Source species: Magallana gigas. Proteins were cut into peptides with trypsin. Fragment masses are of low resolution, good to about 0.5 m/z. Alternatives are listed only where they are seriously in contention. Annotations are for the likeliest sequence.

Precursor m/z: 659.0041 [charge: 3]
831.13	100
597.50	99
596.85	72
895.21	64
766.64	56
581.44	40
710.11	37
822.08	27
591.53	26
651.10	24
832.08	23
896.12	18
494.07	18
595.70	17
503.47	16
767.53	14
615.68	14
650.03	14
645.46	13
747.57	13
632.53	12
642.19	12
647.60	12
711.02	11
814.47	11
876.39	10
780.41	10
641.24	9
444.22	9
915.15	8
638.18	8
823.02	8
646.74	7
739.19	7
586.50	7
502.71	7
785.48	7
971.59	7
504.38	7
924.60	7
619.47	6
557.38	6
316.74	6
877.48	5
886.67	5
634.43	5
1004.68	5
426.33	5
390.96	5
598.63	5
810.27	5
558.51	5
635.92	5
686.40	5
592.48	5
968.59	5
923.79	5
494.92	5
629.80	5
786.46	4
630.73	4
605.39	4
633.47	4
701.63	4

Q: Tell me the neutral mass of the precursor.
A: In daltons, 1973.990, from (m/z − 1.00728) × 3.

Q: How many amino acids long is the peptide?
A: It contains 17 residues.

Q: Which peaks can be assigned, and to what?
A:
ion	m/z
y4	503.47
y5 +E	632.53
y6 +D	747.57
y7 +E	876.39
y8 +Q	1004.68
y12^2	710.11
y13^2 +I	766.64
y14^2 +E	831.13
y15^2 +K	895.21
b4	444.22
b5 +I	557.38
b7 +VE	785.48
b9 +AD	971.59
b14^2	780.41
b16^2 +LR	915.15
y8-H2O^2	494.07
y14-H2O^2	822.08
b4-H2O	426.33
y4 isotope	504.38
y5 isotope	633.47
b7 isotope	786.46
y7 isotope	877.48

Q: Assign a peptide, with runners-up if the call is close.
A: SVKEIVEADQEDESLRK, 99%

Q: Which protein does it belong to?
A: Rho GDP-dissociation inhibitor 3 (A0A8W8LTW2), residues 37 to 53; number of other genes with the same peptide: 3.

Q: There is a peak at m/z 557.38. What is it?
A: At m/z 557.38: b5, corresponding to the first 5 residues (SVKEI), charge 1+.

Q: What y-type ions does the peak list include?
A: y4, y5, y6, y7, y8, y12, y13, y14 and y15.

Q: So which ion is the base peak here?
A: m/z 831.13 is y14^2: the last 14 residues (EIVEADQEDESLRK), charge 2+.